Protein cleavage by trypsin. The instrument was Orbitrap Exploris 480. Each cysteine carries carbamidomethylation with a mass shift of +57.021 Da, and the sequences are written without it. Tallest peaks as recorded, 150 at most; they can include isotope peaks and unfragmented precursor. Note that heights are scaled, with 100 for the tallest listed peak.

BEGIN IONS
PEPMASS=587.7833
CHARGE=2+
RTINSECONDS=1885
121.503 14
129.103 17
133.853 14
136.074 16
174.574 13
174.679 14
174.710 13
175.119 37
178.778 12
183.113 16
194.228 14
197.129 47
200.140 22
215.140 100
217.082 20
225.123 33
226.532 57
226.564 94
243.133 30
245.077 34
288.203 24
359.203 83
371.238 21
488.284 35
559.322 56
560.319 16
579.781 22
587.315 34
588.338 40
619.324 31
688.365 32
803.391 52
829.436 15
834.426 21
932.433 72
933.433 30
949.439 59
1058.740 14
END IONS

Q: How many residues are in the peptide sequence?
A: 10 residues in total.

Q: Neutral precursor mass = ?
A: With 1.00728 as the proton mass, (m/z − 1.00728) × 2 = 1173.552 Da.

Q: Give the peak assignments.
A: 175.119 (y1) | 359.203 (y3) | 559.322 (y5) | 688.365 (y6) | 803.391 (y7) | 932.433 (y8) | 243.133 (b2) | 225.123 (b2-H2O) | 215.140 (a2) | 217.082 (internal ES) | 245.077 (internal ED) | 933.433 (y8 M+1)

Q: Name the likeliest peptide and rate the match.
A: ELEDESLPSR (99%)

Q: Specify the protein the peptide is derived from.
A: Pyrroline-5-carboxylate reductase (DAEQUDRAFT_728770, A0A165P514, Daedalea quercina), residues 51 to 60 (not unique: other genes encoding it, 1).